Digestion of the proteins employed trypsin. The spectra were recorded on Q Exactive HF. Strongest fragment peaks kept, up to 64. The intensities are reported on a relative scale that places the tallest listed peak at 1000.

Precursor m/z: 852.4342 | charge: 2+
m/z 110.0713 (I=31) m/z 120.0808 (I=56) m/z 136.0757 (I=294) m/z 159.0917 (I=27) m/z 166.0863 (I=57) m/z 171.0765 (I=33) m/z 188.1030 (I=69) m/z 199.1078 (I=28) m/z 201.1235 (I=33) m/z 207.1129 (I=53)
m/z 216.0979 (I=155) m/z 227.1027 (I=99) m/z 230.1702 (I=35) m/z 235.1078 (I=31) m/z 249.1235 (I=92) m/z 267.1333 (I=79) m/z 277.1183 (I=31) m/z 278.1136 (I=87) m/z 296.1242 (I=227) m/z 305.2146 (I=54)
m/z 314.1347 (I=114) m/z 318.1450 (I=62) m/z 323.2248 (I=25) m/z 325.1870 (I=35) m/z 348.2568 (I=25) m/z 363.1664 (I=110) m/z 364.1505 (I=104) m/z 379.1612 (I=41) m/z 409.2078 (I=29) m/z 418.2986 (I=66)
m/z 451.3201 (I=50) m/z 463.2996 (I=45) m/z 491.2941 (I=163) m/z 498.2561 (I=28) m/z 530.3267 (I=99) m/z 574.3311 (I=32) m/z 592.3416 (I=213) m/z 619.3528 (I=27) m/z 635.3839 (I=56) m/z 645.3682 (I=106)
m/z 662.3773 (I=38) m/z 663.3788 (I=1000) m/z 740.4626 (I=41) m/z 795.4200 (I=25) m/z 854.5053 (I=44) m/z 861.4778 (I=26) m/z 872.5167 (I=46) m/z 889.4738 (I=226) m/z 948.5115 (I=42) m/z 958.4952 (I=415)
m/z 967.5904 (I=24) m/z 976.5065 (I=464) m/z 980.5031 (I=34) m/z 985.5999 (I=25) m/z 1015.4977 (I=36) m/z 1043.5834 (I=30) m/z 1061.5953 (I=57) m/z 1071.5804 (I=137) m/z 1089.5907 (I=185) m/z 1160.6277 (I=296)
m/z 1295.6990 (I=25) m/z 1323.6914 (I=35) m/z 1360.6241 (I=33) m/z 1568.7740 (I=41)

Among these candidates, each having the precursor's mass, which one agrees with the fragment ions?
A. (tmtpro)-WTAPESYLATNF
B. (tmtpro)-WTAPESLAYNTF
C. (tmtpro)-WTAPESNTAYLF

Select B ((tmtpro)-WTAPESLAYNTF).

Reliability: 99%
Fragment assignments: 663.38 = b3; 976.51 = b6; 958.50 = b6-H2O; 1160.63 = b8; 136.08 = immonium Y; 296.12 = internal-PES-H2O; 889.47 = b5; 592.34 = b2; 1089.59 = b7; 491.29 = b1; 216.10 = internal-NT; 1071.58 = b7-H2O; 314.13 = internal-PES; 363.17 = y3-H2O; 645.37 = b3-H2O; 364.15 = y3-NH3; 227.10 = internal-PE; 249.12 = y2-H2O; 278.11 = internal-YN; 267.13 = y2; 188.10 = internal-NT-CO; 1061.60 = a7; 166.09 = y1; 120.08 = immonium F; 635.38 = a3; 305.21 = cleaved tag; 207.11 = internal-AY-CO; 463.30 = a1; 948.51 = a6; 379.16 = internal-YNT; 1323.69 = b9; 201.12 = internal-SL; 574.33 = b2-H2O; 235.11 = internal-AY; 498.26 = internal-PESLA; 199.11 = internal-PE-CO; 159.09 = immonium W; 861.48 = a5; 1295.70 = a9